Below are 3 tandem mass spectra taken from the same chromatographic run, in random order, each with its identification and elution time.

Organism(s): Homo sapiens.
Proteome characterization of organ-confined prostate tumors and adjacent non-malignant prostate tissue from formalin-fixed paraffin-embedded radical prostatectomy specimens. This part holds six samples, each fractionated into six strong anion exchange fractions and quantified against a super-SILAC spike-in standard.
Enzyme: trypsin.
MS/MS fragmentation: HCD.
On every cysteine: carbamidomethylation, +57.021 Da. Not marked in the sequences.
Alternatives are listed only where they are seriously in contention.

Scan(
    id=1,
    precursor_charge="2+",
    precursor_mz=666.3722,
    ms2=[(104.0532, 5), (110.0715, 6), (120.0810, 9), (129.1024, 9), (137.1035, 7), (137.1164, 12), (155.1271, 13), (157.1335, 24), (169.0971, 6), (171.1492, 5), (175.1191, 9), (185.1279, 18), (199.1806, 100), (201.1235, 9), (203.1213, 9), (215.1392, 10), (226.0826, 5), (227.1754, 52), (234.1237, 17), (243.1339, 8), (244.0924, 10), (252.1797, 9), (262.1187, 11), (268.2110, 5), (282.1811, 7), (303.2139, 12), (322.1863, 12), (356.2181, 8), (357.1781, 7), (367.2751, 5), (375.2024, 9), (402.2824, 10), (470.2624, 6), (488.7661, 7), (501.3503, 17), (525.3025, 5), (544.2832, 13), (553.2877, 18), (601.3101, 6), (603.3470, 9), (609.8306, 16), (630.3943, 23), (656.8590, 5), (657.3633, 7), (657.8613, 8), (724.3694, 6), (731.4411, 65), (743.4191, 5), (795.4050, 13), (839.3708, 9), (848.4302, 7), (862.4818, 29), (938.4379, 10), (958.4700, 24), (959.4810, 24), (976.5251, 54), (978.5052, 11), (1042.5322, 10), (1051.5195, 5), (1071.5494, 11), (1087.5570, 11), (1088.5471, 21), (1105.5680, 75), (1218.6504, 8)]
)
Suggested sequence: LLENMTEVVRK, 99%
Peak identities: 104.0532 -> Imm-M | 129.1024 -> y1-H2O+ | 199.1806 -> a2+ | 215.1392 -> internal-LE-CO | 226.0826 -> internal-EN-H2O | 227.1754 -> b2+ | 243.1339 -> internal-LE | 244.0924 -> internal-EN | 303.2139 -> y2+ | 356.2181 -> b3+ | 357.1781 -> internal-LEN | 402.2824 -> y3+ | 470.2624 -> b4+ | 488.7661 -> y8++ | 501.3503 -> y4+ | 544.2832 -> y9-H2O++ | 553.2877 -> y9++ | 609.8306 -> y10++ | 630.3943 -> y5+ | 657.3633 -> prec-H2O++ | 657.8613 -> prec-NH3++ | 731.4411 -> y6+ | 862.4818 -> y7+ | 976.5251 -> y8+ | 1087.5570 -> y9-H2O+ | 1088.5471 -> y9-NH3+ | 1105.5680 -> y9+ | 1218.6504 -> y10+
RT: 78.9 min

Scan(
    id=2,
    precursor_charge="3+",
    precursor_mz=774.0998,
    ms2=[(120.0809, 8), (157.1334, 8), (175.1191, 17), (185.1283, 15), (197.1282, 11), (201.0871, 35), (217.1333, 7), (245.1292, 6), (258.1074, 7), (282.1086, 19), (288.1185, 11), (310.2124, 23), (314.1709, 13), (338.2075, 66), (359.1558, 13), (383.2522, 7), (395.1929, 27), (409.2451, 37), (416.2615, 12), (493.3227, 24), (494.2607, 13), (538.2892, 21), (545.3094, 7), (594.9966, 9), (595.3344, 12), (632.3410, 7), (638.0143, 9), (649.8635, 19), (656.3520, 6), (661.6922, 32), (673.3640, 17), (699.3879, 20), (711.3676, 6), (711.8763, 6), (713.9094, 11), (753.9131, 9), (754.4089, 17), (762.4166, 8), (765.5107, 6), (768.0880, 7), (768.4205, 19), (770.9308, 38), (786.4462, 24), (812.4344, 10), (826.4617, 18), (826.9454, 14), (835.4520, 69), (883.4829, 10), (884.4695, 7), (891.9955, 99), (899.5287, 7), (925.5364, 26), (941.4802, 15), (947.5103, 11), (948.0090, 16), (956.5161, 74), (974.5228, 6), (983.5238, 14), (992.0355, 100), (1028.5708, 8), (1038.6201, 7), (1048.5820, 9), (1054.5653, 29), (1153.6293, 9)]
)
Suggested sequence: (pyro)-QLIAELENKNREILQEIQR, 90%
Peak identities: 157.1334 -> internal-IA-CO | 175.1191 -> y1+ | 185.1283 -> internal-IA | 197.1282 -> a2+ | 201.0871 -> internal-AE | 258.1074 -> internal-QE | 310.2124 -> a3+ | 314.1709 -> internal-IAE | 338.2075 -> b3+ | 409.2451 -> b4+ | 416.2615 -> y3+ | 538.2892 -> b5+ | 545.3094 -> y4+ | 649.8635 -> y10++ | 661.6922 -> y16+++ | 673.3640 -> y5+ | 699.3879 -> y17+++ | 711.3676 -> b12++ | 713.9094 -> y11++ | 768.0880 -> prec-H2O+++ | 768.4205 -> prec-NH3+++ | 770.9308 -> y12++ | 786.4462 -> y6+ | 826.9454 -> y13-NH3++ | 835.4520 -> y13++ | 883.4829 -> y14-NH3++ | 891.9955 -> y14++ | 899.5287 -> y7+ | 947.5103 -> y15-H2O++ | 948.0090 -> y15-NH3++ | 956.5161 -> y15++ | 983.5238 -> y16-NH3++ | 992.0355 -> y16++ | 1028.5708 -> y8+ | 1048.5820 -> y17++
RT: 170.8 min

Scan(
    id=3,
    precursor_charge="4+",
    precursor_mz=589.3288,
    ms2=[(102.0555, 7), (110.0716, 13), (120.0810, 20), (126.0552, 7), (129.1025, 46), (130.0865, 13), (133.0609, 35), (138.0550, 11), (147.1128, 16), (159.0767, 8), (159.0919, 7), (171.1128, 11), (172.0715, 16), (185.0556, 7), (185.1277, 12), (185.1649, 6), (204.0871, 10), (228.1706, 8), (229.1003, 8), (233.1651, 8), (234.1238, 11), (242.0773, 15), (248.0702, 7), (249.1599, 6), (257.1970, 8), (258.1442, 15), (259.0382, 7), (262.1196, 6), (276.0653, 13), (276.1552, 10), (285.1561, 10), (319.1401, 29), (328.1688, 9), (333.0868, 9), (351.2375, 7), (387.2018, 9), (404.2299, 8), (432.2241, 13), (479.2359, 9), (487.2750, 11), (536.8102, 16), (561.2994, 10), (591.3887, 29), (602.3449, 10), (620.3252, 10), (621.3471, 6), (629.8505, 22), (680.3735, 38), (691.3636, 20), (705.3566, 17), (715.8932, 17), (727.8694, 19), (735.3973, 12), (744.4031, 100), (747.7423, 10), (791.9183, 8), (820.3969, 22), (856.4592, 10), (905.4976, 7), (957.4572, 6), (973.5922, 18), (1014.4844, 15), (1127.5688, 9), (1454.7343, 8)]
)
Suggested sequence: IGNFIVKKPMVLGHEASGTVEK, 99%
Peak identities: 102.0555 -> Imm-E | 110.0716 -> Imm-H | 120.0810 -> Imm-F | 129.1025 -> y1-H2O+ | 130.0865 -> y1-NH3+ | 147.1128 -> y1+ | 171.1128 -> b2+ | 258.1442 -> y2-H2O+ | 276.1552 -> y2+ | 285.1561 -> b3+ | 319.1401 -> internal-GNF | 328.1688 -> internal-PMV | 404.2299 -> a4+ | 432.2241 -> b4+ | 479.2359 -> y9++ | 620.3252 -> y6+ | 691.3636 -> y7+ | 727.8694 -> y14++ | 747.7423 -> y21+++ | 791.9183 -> y15++ | 820.3969 -> y8+ | 905.4976 -> y17++ | 957.4572 -> y9+ | 1014.4844 -> y10+ | 1127.5688 -> y11+ | 1454.7343 -> y14+
RT: 70.1 min